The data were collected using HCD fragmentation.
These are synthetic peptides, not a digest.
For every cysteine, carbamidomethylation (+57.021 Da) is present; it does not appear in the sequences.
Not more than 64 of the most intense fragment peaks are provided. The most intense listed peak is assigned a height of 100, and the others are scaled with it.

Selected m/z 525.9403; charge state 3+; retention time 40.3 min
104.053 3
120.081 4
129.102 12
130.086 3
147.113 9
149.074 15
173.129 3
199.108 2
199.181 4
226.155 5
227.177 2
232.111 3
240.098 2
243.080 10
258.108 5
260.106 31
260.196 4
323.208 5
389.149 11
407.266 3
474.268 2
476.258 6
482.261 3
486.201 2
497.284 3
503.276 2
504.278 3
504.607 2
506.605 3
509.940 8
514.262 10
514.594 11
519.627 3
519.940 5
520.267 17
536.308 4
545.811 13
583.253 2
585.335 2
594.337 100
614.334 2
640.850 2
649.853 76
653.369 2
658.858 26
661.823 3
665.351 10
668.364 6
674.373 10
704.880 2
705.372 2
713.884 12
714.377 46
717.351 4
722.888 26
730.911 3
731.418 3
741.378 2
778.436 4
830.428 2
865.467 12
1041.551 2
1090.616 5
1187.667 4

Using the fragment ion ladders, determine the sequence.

The precursor appears at m/z 525.9403 with charge 3+; its neutral mass is 1574.799 Da.

The y ladder begins at 19.018 (water plus a proton) and is read from the C-terminus:
y1 147.113: +128.095 = K
y2 260.196: +113.083 = L/I
y3 407.266: +147.070 = F
y4 536.308: +129.042 = E
y5 665.351: +129.043 = E
y6 778.436: +113.085 = L/I
y7 865.467: +87.031 = S
y9 1090.616: +225.149 = a gap that fits K + P (order open)
y10 1187.667: +97.051 = P
Delta (MH+ - last y): 388.14 = a gap, not read here

b series, N-terminal end first, starting from the mass of a proton (1.007):
b2 260.106: +259.099 = a gap that fits C(+57.02) + V, or M + Q (order open)
b3 389.149: +129.043 = E
b4 486.201: +97.052 = P
b5 583.253: +97.052 = P

Across the two ladders, b 583.253 to the complement of y 865.467: 128.09 = K

Together the steps give {259.099}EPPKSLEEFLK, with each open stretch written as its mass. Mass does not tell L from I, so L stands for either.

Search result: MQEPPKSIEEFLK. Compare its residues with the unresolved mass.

259.099 Da is MQ, whose residues add up to 259.099.
Calculated mass 1574.801 Da; observed 1574.799 Da.

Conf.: 99%
Matched peaks:
- immonium M, 104.053
- immonium F, 120.081
- y1-18, 129.102
- y1-17, 130.086
- y1, 147.113
- internal-PK, 226.155
- a2, 232.111
- internal-QE-18, 240.098
- b2-17, 243.080
- internal-QE, 258.108
- b2, 260.106
- y2, 260.196
- internal-PPK, 323.208
- b3, 389.149
- y3, 407.266
- y12^3, 482.261
- b4, 486.201
- y8^2, 497.284
- precursor-18^3, 519.940
- precursor-17^3, 520.267
- y4, 536.308
- y9^2, 545.811
- b5, 583.253
- y10-18^2, 585.335
- y10^2, 594.337
- y11-18^2, 649.853
- y11^2, 658.858
- y5, 665.351
- y12-18^2, 713.884
- y12-17^2, 714.377
- y12^2, 722.888
- y6, 778.436
- y7, 865.467
- y9, 1090.616
- y10, 1187.667